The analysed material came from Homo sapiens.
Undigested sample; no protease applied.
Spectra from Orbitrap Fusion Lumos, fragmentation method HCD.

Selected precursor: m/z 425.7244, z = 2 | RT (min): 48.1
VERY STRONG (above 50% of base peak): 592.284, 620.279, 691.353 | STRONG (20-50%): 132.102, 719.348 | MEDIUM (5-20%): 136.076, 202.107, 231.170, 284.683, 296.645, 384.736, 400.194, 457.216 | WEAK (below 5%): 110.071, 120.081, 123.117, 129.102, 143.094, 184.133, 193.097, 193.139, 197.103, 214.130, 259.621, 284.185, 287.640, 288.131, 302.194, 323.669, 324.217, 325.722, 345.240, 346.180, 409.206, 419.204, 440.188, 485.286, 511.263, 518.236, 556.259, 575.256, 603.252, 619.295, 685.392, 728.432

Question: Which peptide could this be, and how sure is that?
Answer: GRADGYVL
Certainty: 99%

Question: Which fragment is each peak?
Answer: 620.28 -> b6, 691.35 -> a7, 592.28 -> a6, 132.10 -> y1, 719.35 -> b7, 457.22 -> b5, 400.19 -> b4, 136.08 -> imm(Y), 231.17 -> y2, 603.25 -> b6-NH3, 197.10 -> b2-NH3, 214.13 -> b2, 440.19 -> b5-NH3

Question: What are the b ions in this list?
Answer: b2, b4, b5, b6 and b7.

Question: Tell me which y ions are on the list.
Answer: y1 and y2.

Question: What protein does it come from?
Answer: Small ribosomal subunit protein eS8 (RPS8, P62241), residues 183 to 190.